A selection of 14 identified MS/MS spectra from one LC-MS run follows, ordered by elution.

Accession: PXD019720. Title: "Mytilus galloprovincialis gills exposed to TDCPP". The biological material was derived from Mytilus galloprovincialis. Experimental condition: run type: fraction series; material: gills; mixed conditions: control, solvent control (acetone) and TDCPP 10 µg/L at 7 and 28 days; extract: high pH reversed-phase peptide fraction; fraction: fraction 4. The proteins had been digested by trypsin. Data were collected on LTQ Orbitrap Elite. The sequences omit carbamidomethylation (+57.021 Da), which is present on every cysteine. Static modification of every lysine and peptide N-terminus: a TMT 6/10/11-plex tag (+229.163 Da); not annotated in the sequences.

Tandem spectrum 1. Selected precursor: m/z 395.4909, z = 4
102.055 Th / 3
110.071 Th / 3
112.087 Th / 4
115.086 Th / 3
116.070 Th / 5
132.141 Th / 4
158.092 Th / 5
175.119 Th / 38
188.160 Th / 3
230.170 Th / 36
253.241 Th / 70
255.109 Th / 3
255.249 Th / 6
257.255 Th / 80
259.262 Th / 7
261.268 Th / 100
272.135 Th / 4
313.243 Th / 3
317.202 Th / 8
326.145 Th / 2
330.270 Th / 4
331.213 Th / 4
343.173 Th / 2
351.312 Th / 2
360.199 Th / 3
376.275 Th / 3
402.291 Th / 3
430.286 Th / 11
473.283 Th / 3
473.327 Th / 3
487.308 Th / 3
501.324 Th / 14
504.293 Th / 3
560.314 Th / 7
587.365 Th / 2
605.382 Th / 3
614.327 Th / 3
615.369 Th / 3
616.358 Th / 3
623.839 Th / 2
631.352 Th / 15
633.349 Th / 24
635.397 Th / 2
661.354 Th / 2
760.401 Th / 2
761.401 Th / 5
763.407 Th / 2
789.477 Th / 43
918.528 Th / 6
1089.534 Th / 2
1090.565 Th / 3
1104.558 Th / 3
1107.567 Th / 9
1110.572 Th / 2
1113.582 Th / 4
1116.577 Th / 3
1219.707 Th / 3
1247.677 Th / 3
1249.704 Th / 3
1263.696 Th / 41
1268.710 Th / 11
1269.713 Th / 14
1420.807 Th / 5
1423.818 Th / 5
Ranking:
1. SKEDKER: probable
Modified residues: only the fixed ones; Chemical formula: C59[13C]12H122N15[15N]3O21; Monoisotopic mass: 1577.9346 Da; Backbone bonds with an ion: 3 of 6; Organism: Mytilus galloprovincialis; Precursor neutral mass: 1577.934 Da
Fragment assignments: 102.055 Imm-E, 112.087 Imm-R-NH3, 158.092 y1-NH3, 175.119 y1, 230.170 tag ion, 317.202 b1, 331.213 y3++, 918.528 b4

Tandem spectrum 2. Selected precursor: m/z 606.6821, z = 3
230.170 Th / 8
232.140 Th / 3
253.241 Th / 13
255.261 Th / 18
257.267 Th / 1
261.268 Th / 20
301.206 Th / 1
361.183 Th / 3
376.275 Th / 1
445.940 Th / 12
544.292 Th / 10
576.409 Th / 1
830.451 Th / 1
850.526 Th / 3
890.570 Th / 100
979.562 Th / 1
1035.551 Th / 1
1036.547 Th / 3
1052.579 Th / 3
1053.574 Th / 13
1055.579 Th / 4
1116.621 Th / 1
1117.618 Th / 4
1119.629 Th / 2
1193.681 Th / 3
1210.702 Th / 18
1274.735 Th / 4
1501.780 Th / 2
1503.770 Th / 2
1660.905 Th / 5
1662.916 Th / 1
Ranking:
1. AGADPNSQDKK: probable
Modified residues: only the fixed ones; Chemical formula: C69[13C]12H135N18[15N]3O25; Monoisotopic mass: 1817.0252 Da; Backbone bonds with an ion: 3 of 10; Organism: Mytilus galloprovincialis; Precursor neutral mass: 1817.024 Da
Fragment assignments: 230.170 tag ion, 301.206 b1, 376.275 y1, 544.292 b4, 1274.735 y7

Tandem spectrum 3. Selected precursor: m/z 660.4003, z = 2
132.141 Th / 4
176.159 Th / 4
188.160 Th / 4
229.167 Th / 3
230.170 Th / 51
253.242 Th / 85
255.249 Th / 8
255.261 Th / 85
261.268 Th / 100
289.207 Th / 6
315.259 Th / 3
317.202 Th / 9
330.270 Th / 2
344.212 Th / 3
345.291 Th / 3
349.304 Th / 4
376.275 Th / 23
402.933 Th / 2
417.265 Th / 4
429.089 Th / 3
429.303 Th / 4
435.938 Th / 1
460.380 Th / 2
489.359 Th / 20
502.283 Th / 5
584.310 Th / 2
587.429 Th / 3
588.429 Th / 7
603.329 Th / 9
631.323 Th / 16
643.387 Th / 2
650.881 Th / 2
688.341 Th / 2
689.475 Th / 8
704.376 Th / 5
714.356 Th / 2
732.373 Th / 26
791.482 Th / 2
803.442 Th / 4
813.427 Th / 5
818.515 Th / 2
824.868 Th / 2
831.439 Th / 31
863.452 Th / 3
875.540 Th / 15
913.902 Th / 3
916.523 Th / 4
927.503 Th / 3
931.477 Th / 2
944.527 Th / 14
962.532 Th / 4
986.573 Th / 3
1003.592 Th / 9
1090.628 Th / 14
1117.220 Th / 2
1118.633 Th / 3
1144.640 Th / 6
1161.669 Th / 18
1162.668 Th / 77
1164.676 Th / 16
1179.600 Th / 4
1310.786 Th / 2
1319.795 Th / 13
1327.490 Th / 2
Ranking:
1. SQGETVLK: confident
Modified residues: only the fixed ones; Chemical formula: C52[13C]8H104N12[15N]2O18; Monoisotopic mass: 1318.7862 Da; Backbone bonds with an ion: 7 of 7; Organism: Mytilus galloprovincialis; Precursor neutral mass: 1318.786 Da
Fragment assignments: 230.170 tag ion, 289.207 a1, 317.202 b1, 376.275 y1, 417.265 a2, 489.359 y2, 502.283 b3, 588.429 y3, 603.329 a4, 631.323 b4, 689.475 y4, 704.376 a5, 714.356 b5-H2O, 732.373 b5, 803.442 a6, 813.427 b6-H2O, 818.515 y5, 831.439 b6, 875.540 y6, 916.523 a7, 927.503 b7-NH3, 944.527 b7, 986.573 y7-NH3, 1003.592 y7, 1319.795 precursor

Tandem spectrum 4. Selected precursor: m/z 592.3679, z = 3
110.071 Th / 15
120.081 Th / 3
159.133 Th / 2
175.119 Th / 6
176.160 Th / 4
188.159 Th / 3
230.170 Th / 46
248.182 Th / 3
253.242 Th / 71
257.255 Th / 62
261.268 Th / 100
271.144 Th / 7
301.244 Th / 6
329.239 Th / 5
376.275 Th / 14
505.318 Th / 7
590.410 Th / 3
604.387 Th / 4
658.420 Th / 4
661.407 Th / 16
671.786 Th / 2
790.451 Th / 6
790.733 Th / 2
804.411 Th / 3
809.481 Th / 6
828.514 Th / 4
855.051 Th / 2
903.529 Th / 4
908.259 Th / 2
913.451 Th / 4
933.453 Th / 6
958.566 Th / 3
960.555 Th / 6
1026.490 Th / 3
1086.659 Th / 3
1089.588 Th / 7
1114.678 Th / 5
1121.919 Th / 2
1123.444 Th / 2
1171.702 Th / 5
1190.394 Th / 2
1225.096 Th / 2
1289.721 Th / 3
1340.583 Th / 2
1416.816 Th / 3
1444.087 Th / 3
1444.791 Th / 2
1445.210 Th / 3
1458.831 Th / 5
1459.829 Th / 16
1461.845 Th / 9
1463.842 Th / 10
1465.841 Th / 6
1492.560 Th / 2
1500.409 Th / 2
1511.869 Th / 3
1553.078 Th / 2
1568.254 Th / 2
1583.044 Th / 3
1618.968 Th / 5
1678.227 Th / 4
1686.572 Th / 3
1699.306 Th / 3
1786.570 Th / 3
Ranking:
1. VKEGLEGVEK: confident
Modified residues: only the fixed ones; Chemical formula: C71[13C]12H142N15[15N]3O23; Monoisotopic mass: 1774.0809 Da; Backbone bonds with an ion: 9 of 9; Precursor neutral mass: 1774.082 Da
Fragment assignments: 230.170 tag ion, 301.244 a1, 329.239 b1, 376.275 y1, 505.318 y2, 604.387 y3, 661.407 y4, 790.451 y5, 903.529 y6, 960.555 y7, 1089.588 y8, 1114.678 b6, 1171.702 b7

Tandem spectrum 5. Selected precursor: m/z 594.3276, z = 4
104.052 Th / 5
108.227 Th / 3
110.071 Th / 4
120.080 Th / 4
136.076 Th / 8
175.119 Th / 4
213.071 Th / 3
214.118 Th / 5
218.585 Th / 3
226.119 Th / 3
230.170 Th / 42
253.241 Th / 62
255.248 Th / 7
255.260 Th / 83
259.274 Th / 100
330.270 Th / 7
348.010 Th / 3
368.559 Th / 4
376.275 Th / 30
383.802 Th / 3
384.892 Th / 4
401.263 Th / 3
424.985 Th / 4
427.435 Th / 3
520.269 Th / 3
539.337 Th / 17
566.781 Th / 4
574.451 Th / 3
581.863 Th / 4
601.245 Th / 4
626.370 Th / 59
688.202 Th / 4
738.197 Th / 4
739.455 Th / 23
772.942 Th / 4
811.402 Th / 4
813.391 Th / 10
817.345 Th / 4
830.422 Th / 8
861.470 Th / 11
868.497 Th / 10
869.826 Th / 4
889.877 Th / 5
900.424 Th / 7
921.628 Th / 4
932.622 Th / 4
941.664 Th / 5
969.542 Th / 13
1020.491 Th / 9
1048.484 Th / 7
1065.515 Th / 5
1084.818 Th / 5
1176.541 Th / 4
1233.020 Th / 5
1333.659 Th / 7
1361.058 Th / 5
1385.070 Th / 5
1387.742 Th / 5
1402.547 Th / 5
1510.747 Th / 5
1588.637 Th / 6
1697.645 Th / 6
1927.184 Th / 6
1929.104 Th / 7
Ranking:
1. VRDDDSMKTEISYK: confident
Modified residues: only the fixed ones; Chemical formula: C94[13C]12H175N22[15N]3O33S; Monoisotopic mass: 2373.2818 Da; Backbone bonds with an ion: 8 of 13; Organism: Mytilus galloprovincialis; Precursor neutral mass: 2373.281 Da
Fragment assignments: 104.052 Imm-M, 136.076 Imm-Y, 230.170 tag ion, 376.275 y1, 539.337 y2, 626.370 y3, 739.455 y4, 772.942 y9++, 813.391 b5-NH3, 830.422 b5, 868.497 y5, 900.424 b6-NH3, 969.542 y6, 1020.491 a7, 1048.484 b7, 1387.742 b8-H2O

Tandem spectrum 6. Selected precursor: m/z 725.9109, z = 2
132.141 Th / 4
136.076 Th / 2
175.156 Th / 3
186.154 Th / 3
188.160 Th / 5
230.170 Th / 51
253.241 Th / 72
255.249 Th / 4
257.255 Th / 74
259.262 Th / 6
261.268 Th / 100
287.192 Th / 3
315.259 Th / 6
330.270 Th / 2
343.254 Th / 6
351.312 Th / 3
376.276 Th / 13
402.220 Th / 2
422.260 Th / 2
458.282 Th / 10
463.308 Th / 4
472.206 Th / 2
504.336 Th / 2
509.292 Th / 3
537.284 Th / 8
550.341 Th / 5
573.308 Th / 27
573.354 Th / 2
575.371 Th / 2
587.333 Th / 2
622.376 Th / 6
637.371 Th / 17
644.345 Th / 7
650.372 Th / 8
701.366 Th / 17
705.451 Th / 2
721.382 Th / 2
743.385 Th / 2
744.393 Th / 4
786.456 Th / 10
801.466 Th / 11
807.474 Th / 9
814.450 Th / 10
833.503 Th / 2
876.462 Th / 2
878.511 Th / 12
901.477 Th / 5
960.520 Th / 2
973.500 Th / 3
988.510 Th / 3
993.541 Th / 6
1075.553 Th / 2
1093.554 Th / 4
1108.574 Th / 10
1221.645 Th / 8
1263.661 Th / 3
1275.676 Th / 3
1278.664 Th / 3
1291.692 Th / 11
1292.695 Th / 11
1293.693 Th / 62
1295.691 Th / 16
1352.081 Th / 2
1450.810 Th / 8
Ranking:
1. LDDAGISSSK: confident
Modified residues: only the fixed ones; Chemical formula: C56[13C]8H109N13[15N]2O22; Monoisotopic mass: 1449.8081 Da; Backbone bonds with an ion: 9 of 9; Organism: Mytilus galloprovincialis; Precursor neutral mass: 1449.807 Da
Fragment assignments: 230.170 tag ion, 315.259 a1, 343.254 b1, 376.276 y1, 458.282 b2, 463.308 y2, 550.341 y3, 573.308 b3, 637.371 y4, 644.345 b4, 701.366 b5, 786.456 a6, 807.474 y6, 814.450 b6, 878.511 y7, 901.477 b7, 960.520 a8, 988.510 b8, 993.541 y8, 1075.553 b9, 1108.574 y9, 1450.810 precursor

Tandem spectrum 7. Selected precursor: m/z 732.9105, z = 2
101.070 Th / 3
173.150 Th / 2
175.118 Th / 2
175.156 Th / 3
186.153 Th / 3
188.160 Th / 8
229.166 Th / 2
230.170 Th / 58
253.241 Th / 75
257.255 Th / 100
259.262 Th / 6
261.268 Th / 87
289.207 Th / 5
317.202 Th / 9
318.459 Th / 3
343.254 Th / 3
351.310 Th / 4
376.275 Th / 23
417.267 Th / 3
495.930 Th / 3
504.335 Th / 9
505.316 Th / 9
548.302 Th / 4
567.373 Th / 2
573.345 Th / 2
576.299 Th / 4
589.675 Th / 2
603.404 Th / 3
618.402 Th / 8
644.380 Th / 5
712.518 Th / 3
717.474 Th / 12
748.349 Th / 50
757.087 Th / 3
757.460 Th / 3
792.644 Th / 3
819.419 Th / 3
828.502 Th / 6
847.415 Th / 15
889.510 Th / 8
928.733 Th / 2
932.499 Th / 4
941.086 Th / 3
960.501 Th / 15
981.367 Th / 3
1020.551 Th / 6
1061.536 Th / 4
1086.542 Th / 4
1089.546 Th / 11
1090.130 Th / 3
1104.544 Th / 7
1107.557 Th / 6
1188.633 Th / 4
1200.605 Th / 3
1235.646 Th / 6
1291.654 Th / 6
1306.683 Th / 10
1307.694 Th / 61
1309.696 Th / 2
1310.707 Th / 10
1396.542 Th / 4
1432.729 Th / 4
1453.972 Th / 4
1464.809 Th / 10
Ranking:
1. SQMGDVIEK: confident
Modified residues: only the fixed ones; Chemical formula: C57[13C]8H111N13[15N]2O20S; Monoisotopic mass: 1463.8060 Da; Backbone bonds with an ion: 7 of 8; Organism: Mytilus galloprovincialis; Precursor neutral mass: 1463.806 Da
Fragment assignments: 101.070 Imm-Q, 230.170 tag ion, 289.207 a1, 317.202 b1, 376.275 y1, 417.267 a2, 505.316 y2, 548.302 a3, 576.299 b3, 618.402 y3, 717.474 y4, 748.349 b5, 819.419 a6, 847.415 b6, 889.510 y6, 960.501 b7, 1020.551 y7, 1089.546 b8, 1464.809 precursor

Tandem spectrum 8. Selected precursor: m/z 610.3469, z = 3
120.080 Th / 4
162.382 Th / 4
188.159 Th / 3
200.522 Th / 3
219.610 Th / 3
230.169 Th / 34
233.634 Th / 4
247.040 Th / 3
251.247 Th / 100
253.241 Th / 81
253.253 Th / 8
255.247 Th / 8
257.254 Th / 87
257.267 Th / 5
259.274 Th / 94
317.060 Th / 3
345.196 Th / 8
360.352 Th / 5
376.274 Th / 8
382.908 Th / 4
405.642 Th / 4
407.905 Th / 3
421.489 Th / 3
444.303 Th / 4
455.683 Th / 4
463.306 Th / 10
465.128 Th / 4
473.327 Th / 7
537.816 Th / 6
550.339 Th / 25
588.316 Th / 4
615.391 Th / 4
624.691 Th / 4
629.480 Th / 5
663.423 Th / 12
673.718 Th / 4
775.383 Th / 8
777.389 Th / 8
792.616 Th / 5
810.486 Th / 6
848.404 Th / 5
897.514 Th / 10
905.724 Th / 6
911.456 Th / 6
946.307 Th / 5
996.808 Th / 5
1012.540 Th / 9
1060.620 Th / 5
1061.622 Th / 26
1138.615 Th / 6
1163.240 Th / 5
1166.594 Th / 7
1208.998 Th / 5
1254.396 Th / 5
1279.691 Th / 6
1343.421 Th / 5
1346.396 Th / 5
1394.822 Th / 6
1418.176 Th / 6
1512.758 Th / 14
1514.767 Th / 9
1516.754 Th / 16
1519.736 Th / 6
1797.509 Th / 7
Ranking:
1. DKDDSFLSSK: probable
Modified residues: only the fixed ones; Chemical formula: C72[13C]12H136N15[15N]3O26; Monoisotopic mass: 1828.0187 Da; Backbone bonds with an ion: 8 of 9; Organism: Mytilus galloprovincialis; Precursor neutral mass: 1828.019 Da
Fragment assignments: 120.080 Imm-F, 230.169 tag ion, 345.196 b1, 376.274 y1, 463.306 y2, 550.339 y3, 663.423 y4, 810.486 y5, 897.514 y6, 1012.540 y7, 1138.615 a6, 1166.594 b6, 1279.691 b7

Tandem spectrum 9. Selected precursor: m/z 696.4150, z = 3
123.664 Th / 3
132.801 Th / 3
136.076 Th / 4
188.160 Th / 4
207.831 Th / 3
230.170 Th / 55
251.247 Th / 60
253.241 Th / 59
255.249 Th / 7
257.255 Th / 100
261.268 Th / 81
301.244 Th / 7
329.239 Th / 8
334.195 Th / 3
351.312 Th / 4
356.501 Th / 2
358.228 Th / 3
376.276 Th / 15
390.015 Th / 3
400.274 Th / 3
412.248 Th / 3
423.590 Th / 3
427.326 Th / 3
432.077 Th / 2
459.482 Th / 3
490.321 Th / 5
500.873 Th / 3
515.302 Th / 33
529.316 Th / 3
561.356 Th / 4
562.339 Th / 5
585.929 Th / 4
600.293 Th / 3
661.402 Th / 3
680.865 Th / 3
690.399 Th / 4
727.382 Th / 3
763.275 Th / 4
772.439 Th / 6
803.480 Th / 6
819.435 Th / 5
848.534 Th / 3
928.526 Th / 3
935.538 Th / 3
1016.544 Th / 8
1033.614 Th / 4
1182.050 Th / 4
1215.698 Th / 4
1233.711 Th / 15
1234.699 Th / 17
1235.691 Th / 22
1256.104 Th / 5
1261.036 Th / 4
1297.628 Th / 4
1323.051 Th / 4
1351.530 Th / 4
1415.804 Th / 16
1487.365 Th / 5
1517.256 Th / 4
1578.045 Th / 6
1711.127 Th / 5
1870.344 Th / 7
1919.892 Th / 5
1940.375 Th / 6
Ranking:
1. VADPDKTVIEANK: probable
Modified residues: only the fixed ones; Chemical formula: C84[13C]12H162N19[15N]3O28; Monoisotopic mass: 2086.2243 Da; Backbone bonds with an ion: 9 of 12; Precursor neutral mass: 2086.223 Da
Fragment assignments: 230.170 tag ion, 301.244 a1, 329.239 b1, 376.276 y1, 400.274 b2, 490.321 y2, 515.302 b3, 561.356 y3, 690.399 y4, 727.382 b5, 803.480 y5

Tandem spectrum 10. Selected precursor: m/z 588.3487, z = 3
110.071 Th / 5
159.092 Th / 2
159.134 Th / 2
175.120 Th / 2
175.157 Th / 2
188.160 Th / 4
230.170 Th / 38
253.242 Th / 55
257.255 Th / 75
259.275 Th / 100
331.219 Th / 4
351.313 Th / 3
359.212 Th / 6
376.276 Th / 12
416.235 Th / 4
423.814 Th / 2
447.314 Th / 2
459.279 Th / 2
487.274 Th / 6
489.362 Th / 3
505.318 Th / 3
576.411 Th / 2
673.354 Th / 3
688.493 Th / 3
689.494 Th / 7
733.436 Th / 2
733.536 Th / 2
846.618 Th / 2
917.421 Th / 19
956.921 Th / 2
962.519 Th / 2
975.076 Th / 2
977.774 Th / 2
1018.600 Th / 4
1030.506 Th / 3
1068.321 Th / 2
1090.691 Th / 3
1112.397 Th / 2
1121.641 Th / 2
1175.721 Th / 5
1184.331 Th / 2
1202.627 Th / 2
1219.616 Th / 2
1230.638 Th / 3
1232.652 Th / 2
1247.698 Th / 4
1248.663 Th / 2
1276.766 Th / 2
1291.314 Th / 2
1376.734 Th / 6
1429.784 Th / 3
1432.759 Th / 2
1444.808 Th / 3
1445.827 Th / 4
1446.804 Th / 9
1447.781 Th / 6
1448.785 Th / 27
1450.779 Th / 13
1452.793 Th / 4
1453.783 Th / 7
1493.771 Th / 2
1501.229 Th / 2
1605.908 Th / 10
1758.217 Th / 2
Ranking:
1. EQWEDLKK: probable
Modified residues: only the fixed ones; Chemical formula: C72[13C]12H134N15[15N]3O22; Monoisotopic mass: 1762.0234 Da; Backbone bonds with an ion: 6 of 7; Precursor neutral mass: 1762.024 Da
Fragment assignments: 159.092 Imm-W, 230.170 tag ion, 331.219 a1, 359.212 b1, 376.276 y1, 423.814 y3++, 459.279 a2, 487.274 b2, 673.354 b3, 733.536 y2, 846.618 y3, 917.421 b5, 1030.506 b6, 1090.691 y5, 1276.766 y6

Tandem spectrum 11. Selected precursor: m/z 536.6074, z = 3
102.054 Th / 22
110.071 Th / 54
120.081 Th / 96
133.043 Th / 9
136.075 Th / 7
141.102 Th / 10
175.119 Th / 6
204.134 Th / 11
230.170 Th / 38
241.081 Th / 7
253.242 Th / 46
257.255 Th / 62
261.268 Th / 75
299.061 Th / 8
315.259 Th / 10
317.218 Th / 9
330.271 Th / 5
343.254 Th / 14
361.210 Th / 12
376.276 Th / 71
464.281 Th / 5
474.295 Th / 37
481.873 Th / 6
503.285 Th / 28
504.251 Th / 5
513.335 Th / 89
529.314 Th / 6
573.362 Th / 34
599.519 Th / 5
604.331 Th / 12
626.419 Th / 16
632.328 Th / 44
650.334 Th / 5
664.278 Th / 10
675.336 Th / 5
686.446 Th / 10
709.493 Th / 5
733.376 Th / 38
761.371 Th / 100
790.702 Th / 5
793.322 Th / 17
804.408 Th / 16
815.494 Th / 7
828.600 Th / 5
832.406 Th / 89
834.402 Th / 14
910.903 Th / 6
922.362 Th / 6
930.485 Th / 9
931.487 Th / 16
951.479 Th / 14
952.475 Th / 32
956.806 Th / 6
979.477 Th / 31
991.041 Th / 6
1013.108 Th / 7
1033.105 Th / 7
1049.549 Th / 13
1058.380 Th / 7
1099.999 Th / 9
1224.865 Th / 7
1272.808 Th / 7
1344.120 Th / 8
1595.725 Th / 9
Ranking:
1. MLVIEECQNSR: probable
Modified residues: only the fixed ones; Chemical formula: C63[13C]4H115N18[15N]O22S2; Monoisotopic mass: 1606.8010 Da; Backbone bonds with an ion: 8 of 10; Organism: Mytilus galloprovincialis; Precursor neutral mass: 1606.800 Da
Fragment assignments: 102.054 Imm-E, 133.043 Imm-C(cam), 175.119 y1, 230.170 tag ion, 361.210 b1, 474.295 b2, 504.251 y4, 573.362 b3, 664.278 y5, 686.446 b4, 793.322 y6, 804.408 precursor++, 815.494 b5, 922.362 y7

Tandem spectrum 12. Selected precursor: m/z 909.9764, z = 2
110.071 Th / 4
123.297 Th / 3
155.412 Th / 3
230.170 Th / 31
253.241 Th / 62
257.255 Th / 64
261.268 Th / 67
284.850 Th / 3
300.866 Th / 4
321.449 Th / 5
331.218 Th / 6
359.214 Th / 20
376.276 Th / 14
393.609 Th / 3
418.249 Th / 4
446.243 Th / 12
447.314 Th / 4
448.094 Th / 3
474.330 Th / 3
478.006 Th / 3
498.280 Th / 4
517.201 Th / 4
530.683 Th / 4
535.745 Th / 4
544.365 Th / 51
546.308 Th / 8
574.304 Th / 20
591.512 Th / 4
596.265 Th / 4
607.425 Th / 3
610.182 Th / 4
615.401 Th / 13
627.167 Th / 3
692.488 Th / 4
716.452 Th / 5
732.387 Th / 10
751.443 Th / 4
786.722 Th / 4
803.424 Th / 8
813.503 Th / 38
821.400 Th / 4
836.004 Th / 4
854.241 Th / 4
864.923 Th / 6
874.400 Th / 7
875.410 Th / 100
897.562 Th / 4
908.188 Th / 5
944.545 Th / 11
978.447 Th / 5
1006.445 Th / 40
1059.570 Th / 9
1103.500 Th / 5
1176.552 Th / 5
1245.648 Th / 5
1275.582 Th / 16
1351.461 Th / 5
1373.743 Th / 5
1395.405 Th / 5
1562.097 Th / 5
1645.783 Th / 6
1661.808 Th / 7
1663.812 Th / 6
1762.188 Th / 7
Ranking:
1. ESQWDMPTAPAK: confident
Modified residues: only the fixed ones; Chemical formula: C75[13C]8H129N17[15N]2O24S; Monoisotopic mass: 1817.9388 Da; Backbone bonds with an ion: 11 of 11; Precursor neutral mass: 1817.938 Da
Fragment assignments: 230.170 tag ion, 331.218 a1, 359.214 b1, 376.276 y1, 418.249 a2, 446.243 b2, 447.314 y2, 517.201 internal-SQWD, 544.365 y3, 546.308 a3, 574.304 b3, 615.401 y4, 716.452 y5, 813.503 y6, 875.410 b5, 944.545 y7, 1006.445 b6, 1059.570 y8, 1103.500 b7, 1245.648 y9, 1275.582 b9

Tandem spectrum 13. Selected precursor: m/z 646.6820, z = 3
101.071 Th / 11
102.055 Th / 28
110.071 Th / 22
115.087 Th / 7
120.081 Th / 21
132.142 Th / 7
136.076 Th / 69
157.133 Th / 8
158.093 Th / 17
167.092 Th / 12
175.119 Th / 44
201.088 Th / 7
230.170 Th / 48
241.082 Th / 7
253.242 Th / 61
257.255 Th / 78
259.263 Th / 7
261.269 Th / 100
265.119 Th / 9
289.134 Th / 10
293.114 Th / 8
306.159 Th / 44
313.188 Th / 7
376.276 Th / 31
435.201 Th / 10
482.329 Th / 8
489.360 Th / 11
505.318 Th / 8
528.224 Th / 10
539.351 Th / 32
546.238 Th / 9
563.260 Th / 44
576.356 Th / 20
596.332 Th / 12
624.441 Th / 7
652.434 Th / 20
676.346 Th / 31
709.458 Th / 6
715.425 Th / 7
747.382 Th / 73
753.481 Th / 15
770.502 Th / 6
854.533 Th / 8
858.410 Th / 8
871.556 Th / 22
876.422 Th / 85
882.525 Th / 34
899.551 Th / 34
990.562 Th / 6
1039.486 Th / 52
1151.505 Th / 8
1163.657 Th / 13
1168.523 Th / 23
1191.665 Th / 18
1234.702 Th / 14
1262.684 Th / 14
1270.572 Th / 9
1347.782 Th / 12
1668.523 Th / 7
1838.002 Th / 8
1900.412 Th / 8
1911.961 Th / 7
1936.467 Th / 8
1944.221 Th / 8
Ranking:
1. RLGLTEYEAIQEMR: confident
Modified residues: only the fixed ones; Chemical formula: C81[13C]4H141N22[15N]O26S; Monoisotopic mass: 1937.0243 Da; Backbone bonds with an ion: 9 of 13; Organism: Mytilus galloprovincialis; Precursor neutral mass: 1937.024 Da
Fragment assignments: 101.071 Imm-Q, 102.055 Imm-E, 136.076 Imm-Y, 158.093 y1-NH3, 175.119 y1, 201.088 internal-EA, 230.170 tag ion, 265.119 internal-EY-CO, 289.134 y2-NH3, 293.114 internal-EY, 306.159 y2, 313.188 internal-AIQ, 435.201 y3, 482.329 b2-NH3, 539.351 b3-NH3, 546.238 y4-NH3, 563.260 y4, 596.332 b8++, 652.434 b4-NH3, 676.346 y5, 747.382 y6, 753.481 b5-NH3, 770.502 b5, 858.410 y7-H2O, 871.556 a6, 876.422 y7, 882.525 b6-NH3, 899.551 b6, 1039.486 y8, 1151.505 y9-NH3, 1163.657 a8, 1168.523 y9, 1191.665 b8, 1234.702 a9, 1262.684 b9

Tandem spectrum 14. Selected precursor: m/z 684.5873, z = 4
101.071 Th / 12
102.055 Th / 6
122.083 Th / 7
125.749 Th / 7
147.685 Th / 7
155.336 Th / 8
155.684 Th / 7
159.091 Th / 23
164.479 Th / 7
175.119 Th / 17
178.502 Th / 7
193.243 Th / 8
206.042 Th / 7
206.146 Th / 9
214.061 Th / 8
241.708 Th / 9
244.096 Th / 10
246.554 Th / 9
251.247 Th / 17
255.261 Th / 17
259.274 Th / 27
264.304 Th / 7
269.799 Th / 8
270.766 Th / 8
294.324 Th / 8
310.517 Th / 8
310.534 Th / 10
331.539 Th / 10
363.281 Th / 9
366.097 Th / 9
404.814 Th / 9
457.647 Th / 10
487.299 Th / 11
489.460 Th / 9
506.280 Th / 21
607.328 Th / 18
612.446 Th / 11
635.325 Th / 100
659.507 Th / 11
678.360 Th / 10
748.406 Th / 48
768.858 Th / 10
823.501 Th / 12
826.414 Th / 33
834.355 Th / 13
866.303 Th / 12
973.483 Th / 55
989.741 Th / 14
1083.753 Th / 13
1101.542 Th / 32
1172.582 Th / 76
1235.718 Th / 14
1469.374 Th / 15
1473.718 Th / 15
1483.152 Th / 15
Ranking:
1. FEEIQSTPESWAQFSHDNVVR: probable
Modified residues: only the fixed ones; Chemical formula: C119[13C]4H180N31[15N]O39; Monoisotopic mass: 2734.3190 Da; Backbone bonds with an ion: 9 of 20; Organism: Mytilus galloprovincialis; Precursor neutral mass: 2734.320 Da
Fragment assignments: 101.071 Imm-Q, 102.055 Imm-E, 159.091 Imm-W, 175.119 y1, 487.299 y4, 506.280 b2, 607.328 a3, 635.325 b3, 748.406 b4, 826.414 y7, 973.483 y8, 1101.542 y9, 1172.582 y10